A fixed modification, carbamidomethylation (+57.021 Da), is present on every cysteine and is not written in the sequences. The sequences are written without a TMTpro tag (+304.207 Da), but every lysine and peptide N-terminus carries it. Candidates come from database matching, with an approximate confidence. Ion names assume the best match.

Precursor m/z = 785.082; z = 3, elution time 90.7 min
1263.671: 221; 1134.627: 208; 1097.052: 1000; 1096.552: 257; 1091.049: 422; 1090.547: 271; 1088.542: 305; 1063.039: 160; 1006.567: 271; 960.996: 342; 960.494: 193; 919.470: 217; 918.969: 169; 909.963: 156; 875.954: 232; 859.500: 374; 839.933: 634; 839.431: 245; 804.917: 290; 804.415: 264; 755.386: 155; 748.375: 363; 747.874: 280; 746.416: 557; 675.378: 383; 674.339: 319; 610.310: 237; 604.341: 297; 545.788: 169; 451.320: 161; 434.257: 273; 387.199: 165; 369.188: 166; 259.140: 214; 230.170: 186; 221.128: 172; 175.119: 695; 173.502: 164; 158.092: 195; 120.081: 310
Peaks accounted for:
175.119: y1
604.341: y5
675.378: y6
746.416: y7
859.500: y8
1006.567: y9
1134.627: y10
1263.671: y11
839.431: y14++
960.494: y16++
434.257: b1
545.788: b6++
610.310: b7++
674.339: b8++
747.874: b9++
804.415: b10++
839.933: b11++
918.969: b13++
158.092: y1-NH3
259.140: y2-NH3
387.199: y3-NH3
909.963: b13-H2O++
120.081: imm F
748.375: b9++ iso1
804.917: b10++ iso1
919.470: b13++ iso1
960.996: y16++ iso1
Proposed peptide: ELEREEEQFLAASLQTR
Confidence in the match: confident
Modifications: only the fixed ones | Formula: C95[13C]7H166N26[15N]2O35 | Theoretical neutral mass: 2352.2246 Da | Backbone bonds with an ion: 11 of 16 | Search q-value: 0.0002 | Protein: Rabenosyn, RAB effector (Rbsn, D3ZL11) | Protein's organism: Rattus norvegicus

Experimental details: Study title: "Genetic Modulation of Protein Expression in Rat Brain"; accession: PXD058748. The biological source of the sample is Rattus norvegicus. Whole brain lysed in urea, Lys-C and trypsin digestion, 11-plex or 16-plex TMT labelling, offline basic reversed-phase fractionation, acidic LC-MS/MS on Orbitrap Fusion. Recorded for this sample: material: whole brain. Digest: trypsin. Acquisition details: instrument Orbitrap Fusion, fragmentation HCD.